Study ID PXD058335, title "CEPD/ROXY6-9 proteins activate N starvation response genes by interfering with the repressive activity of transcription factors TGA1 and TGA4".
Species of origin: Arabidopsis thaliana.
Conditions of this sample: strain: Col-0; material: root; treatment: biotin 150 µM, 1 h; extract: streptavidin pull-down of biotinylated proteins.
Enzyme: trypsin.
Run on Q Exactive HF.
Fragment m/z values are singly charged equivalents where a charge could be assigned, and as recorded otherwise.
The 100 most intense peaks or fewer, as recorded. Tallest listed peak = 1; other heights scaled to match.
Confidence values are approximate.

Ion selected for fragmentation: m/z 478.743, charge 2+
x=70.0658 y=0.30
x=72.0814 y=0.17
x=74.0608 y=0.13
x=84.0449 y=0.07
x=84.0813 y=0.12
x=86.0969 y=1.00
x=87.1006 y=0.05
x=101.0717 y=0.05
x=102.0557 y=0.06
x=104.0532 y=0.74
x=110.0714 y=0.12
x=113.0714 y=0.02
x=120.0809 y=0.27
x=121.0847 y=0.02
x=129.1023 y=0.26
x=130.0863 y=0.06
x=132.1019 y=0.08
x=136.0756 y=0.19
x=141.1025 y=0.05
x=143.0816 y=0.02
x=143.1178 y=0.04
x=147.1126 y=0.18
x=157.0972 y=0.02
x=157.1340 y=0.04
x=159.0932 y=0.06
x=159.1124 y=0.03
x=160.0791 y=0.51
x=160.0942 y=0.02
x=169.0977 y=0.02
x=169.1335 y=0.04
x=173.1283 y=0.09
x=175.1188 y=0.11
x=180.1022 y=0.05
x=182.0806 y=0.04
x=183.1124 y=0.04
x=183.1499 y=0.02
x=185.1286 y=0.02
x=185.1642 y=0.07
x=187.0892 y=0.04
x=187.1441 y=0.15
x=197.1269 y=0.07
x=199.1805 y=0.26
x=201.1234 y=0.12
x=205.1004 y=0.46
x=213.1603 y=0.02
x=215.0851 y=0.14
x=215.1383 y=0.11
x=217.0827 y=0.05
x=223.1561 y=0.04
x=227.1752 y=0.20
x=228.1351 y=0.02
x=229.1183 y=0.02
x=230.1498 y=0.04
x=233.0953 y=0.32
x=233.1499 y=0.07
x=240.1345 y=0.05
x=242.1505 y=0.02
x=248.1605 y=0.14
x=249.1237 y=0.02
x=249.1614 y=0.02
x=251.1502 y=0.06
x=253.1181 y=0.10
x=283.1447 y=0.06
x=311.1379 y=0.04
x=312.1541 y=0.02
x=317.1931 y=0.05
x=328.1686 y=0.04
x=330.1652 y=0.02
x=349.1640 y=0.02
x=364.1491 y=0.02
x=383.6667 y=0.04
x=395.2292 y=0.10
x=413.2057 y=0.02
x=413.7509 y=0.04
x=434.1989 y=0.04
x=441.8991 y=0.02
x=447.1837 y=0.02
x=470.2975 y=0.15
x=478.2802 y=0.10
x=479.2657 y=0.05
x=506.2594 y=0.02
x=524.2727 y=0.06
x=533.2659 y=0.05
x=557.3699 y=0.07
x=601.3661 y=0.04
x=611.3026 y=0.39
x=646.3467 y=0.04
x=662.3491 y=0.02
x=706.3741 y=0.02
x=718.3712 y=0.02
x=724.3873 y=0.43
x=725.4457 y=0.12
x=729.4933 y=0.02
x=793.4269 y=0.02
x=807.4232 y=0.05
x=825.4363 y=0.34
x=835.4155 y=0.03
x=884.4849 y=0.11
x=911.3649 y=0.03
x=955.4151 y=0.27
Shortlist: {"MTLSEFTK": "99%"}
Modified residues: none
Molecular formula: C42H69N9O14S
Matched intensity: 58%
Explained peaks: imm(T) (74.0608), imm(E-H2O) (84.0449), imm(K-NH3) (84.0813), imm(L/I) (86.0969), imm(L/I) M+1 (87.1006), imm(E) (102.0557), imm(M) (104.0532), imm(F) (120.0809), imm(F) M+1 (121.0847), y1-H2O (129.1023), y1-NH3 (130.0863), y1 (147.1126), internal LS-CO (173.1283), internal LS-H2O (183.1124), internal TL-CO (187.1441), internal TL-H2O (197.1269), internal LS (201.1234), a2 (205.1004), b2-H2O (215.0851), internal TL (215.1383), internal SE (217.0827), y2-H2O (230.1498), b2 (233.0953), y2 (248.1605), internal FT (249.1237), y2 M+1 (249.1614), internal LSE-H2O (312.1541), b3-H2O (328.1686), internal LSE (330.1652), internal SEF (364.1491), y3 (395.2292), y4-H2O (506.2594), y4 (524.2727), y5 (611.3026), y6-H2O (706.3741), y6 (724.3873), y7-H2O (807.4232), y7 (825.4363)